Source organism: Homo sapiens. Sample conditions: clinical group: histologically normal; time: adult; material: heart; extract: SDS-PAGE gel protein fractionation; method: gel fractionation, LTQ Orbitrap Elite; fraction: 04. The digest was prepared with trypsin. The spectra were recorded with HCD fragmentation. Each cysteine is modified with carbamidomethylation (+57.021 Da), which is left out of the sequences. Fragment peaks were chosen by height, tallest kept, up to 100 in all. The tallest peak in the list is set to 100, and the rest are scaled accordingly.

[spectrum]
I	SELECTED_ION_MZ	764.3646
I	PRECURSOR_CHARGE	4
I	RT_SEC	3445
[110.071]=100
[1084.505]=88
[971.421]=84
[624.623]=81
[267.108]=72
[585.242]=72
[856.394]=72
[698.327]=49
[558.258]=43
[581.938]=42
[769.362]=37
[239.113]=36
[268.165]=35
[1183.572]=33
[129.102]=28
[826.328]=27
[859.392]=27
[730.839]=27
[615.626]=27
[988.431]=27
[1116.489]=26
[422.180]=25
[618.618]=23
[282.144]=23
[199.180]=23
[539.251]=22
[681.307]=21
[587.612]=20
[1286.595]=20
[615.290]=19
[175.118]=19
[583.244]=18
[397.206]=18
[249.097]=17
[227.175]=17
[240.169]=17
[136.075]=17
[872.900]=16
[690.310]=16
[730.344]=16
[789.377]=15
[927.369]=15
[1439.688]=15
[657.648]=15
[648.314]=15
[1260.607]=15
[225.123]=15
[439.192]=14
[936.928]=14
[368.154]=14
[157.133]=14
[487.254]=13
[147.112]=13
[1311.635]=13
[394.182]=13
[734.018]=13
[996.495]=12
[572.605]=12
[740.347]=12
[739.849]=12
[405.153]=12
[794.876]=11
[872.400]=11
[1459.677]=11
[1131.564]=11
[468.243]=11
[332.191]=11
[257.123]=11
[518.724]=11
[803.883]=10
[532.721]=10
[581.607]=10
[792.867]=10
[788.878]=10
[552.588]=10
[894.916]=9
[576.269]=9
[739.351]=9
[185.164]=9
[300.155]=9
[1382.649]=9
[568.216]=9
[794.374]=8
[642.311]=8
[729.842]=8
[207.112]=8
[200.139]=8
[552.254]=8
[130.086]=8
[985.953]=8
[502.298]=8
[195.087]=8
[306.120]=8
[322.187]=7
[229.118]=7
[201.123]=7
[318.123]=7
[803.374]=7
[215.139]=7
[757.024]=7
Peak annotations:
H immonium	110.07
y(9)	1084.51
y(8)	971.42
b(18)^3+	624.62
b(2)	267.11
y(4)	585.24
y(7)	856.39
y(5)	698.33
b(16)^3+	558.26
b(17)^3+	581.94
y(6)	769.36
a(2)	239.11
y(10)	1183.57
b(8)	826.33
b(14)-H2O^2+	730.84
y(3)	422.18
b(15)^3+	539.25
y(1)	175.12
b(11)^2+	583.24
b(2)-H2O	249.10
Y immonium	136.08
b(17)^2+ M+1	872.90
b(13)^2+	690.31
y(14)^2+ M+1	789.38
b(9)	927.37
y(13)	1439.69
b(19)^3+	657.65
b(4)	439.19
b(3)	368.15
y(11)	1311.64
int. HGAQ	394.18
b(14)^2+ M+1	740.35
b(14)^2+	739.85
y(3)-NH3	405.15
b(17)^2+	872.40
int. GAQ	257.12
b(10)^2+	532.72
y(14)^2+	788.88
y(4)-NH3	568.22
int. HG	195.09
int. LD	229.12
int. TV	201.12
y(2)-NH3	318.12
int. TL	215.14
Top hit: HETASQGDTHTLTVHGAQVLDSAIYSCR
Estimated probability: 99%
Could also be: none close
Elemental formula: C127H200N40O46S; Calculated monoisotopic mass: 3053.4261 Da; Matched intensity: 61%; Bonds covered: 21 of 27; From protein: Obscurin (OBSCN, Q5VST9); Position in protein: 1765-1792; Species: Homo sapiens; Order taken from the database: H1-E2, S5-D8, L12-T13, S26-C27